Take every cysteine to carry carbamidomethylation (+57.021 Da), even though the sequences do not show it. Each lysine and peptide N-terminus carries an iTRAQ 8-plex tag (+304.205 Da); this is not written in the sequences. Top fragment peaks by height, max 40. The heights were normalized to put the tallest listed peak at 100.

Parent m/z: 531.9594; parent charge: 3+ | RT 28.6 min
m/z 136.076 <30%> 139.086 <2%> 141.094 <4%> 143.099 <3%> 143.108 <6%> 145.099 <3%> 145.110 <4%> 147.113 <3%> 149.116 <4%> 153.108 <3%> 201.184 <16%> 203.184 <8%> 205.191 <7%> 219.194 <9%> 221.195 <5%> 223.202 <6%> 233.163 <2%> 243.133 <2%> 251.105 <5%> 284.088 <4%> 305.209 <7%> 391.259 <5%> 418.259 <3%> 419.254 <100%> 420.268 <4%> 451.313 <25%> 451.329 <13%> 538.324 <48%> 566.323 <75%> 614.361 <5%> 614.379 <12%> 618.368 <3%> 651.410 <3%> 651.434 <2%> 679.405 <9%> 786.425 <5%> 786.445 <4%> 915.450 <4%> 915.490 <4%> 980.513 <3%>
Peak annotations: {"451.313": "y1", "614.379": "y2", "786.425": "y4", "419.254": "b1", "566.323": "b2", "679.405": "b3", "391.259": "a1", "538.324": "a2", "651.410": "a3", "243.133": "int IE", "136.076": "Y immonium", "305.209": "tag ion"}
Call: NFIEGDYK, 0.99
Formula: C59[13C]14H112N16[15N]2O21 | Explained intensity: 70% | From protein: Endophilin-B1 (SH3GLB1, A0ABI7YU88) | Protein's organism: Felis catus

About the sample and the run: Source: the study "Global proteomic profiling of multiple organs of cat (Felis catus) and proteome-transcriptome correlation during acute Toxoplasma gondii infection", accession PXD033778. Organism of origin: Felis catus. Sample details: time: 7 days post-infection. The digestion used trypsin. What were the spectra measured on? TripleTOF 5600.